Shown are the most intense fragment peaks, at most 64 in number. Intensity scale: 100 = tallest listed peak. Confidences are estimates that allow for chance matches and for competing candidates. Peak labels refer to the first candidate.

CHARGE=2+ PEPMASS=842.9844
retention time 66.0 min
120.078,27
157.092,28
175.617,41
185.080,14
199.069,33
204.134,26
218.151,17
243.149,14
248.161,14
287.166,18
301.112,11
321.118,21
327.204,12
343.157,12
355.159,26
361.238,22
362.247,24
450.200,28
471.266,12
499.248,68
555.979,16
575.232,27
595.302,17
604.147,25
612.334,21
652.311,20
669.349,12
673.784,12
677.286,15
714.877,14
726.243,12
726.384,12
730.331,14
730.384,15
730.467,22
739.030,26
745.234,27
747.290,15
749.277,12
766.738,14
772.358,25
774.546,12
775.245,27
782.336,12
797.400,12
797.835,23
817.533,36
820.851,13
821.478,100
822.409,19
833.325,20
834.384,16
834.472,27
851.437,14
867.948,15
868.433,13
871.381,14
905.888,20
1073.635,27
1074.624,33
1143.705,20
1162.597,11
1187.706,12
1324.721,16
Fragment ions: nothing assigned
First choice: unidentified
Neutral mass: 1683.954 Da

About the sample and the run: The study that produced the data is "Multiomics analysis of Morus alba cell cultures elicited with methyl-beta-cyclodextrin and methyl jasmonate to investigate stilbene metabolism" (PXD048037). Sample from Morus alba. Morus alba cell suspension cultures were elicited with methyl-beta-cyclodextrin plus methyl jasmonate to study stilbene biosynthesis. Elicited and control cultures were sampled over a time course, and label-free proteomics was run at 24, 48 and 72 hours alongside RNA-seq used to reannotate the genome. Recorded for this sample: material: suspension culture cells; extract: total protein, phenol extraction, tryptic digest. Protease for the digest: trypsin. Measured on 6550 iFunnel Q-TOF LC/MS (CID).